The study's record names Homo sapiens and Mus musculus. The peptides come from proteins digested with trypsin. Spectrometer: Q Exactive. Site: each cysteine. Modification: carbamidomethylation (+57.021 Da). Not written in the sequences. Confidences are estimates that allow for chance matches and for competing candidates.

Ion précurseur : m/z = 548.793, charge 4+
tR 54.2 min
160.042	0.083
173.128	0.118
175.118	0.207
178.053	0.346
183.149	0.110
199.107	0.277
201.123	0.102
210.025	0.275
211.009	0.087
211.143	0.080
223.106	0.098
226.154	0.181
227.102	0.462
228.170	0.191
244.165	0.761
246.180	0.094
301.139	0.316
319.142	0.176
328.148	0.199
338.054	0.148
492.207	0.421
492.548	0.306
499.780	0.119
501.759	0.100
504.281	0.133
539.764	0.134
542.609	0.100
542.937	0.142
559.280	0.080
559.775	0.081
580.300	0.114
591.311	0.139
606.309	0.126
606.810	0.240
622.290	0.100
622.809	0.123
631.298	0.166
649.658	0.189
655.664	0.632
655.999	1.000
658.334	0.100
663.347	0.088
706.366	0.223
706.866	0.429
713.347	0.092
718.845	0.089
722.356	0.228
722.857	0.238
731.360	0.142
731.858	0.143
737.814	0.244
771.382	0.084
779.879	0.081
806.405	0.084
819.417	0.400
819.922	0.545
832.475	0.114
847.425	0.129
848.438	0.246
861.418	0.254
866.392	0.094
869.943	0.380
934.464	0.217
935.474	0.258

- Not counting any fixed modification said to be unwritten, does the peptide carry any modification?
  Nope.

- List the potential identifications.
  VKPETPPRQSHSGSISPYPK (secure)

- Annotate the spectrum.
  [(244.165, "y2"), (504.281, "y4"), (591.311, "y5"), (848.438, "y8"), (935.474, "y9"), (819.417, "y15^2+"), (869.943, "y16^2+"), (934.464, "y17^2+"), (655.664, "y18^3+"), (228.170, "b2"), (226.154, "y2-H2O"), (861.418, "y16-NH3^2+"), (211.143, "b2-NH3"), (328.148, "internal-PET"), (606.309, "internal-PRQSH"), (655.999, "y18^3+ isotope"), (819.922, "y15^2+ isotope")]

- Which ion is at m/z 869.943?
  m/z 869.943 is labelled y16^2+, which refers to the last 16 residues (TPPRQSHSGSISPYPK), charge 2+.

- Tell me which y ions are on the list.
  y2, y4, y5, y8, y9, y15, y16, y17 and y18.

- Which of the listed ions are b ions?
  b2.